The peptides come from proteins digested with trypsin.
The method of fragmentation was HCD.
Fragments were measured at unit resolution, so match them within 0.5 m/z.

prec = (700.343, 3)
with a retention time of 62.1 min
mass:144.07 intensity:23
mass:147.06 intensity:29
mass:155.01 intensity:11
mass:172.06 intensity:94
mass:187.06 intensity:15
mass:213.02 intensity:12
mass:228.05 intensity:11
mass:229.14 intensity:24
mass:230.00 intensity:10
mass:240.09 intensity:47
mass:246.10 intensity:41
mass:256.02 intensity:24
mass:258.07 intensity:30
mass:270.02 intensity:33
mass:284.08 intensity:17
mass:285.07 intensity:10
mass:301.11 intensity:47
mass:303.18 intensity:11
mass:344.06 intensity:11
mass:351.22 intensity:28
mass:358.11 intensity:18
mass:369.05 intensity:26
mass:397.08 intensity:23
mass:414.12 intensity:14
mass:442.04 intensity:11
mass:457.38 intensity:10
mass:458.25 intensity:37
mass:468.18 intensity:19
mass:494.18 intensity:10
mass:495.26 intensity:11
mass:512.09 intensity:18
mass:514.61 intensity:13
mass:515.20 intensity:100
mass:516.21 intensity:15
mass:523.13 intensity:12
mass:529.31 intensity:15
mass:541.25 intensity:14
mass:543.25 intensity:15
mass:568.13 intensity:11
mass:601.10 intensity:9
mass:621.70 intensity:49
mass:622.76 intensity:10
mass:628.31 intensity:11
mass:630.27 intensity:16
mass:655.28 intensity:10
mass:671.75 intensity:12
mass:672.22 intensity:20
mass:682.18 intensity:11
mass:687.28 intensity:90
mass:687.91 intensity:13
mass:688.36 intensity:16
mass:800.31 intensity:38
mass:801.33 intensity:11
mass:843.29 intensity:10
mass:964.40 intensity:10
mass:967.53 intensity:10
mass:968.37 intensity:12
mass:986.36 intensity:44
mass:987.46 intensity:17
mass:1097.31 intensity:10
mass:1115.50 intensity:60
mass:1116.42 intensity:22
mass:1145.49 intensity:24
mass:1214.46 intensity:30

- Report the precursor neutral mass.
  2098.007 Da, found by subtracting 1.00728 from the m/z and multiplying the difference by 3.

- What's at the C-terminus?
  Residue: lysine (K).

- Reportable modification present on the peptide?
  Yes, list carbamylation on the N-terminus.

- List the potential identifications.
  1. [Carbamyl]-QELDVEKVEGELGDGPDVK (confidence 90%)

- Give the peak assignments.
  a1 144.07
y1 147.06
b1 172.06
y2-NH3 229.14
y2 246.10
y5++ 258.07
b2-NH3 284.08
b2 301.11
y3-NH3 or y7++ 344.06
b3-NH3 397.08
b3 414.12
y4 458.25
y10++ 494.18
y5 515.20
y5 isotope 516.21
b4 529.31
b5 628.31
y6 630.27
y13++ 671.75
y7 687.28
y8 800.31
y8 isotope 801.33
y16++ 843.29
y18++ 964.40
y10 986.36
y10 isotope 987.46
y11 1115.50
y11 isotope 1116.42
y12 1214.46

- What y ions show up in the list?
  y1, y2, y4, y5, y6, y7, y8, y10, y11, y12, y13, y16 and y18.

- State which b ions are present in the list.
  b1, b2, b3, b4 and b5.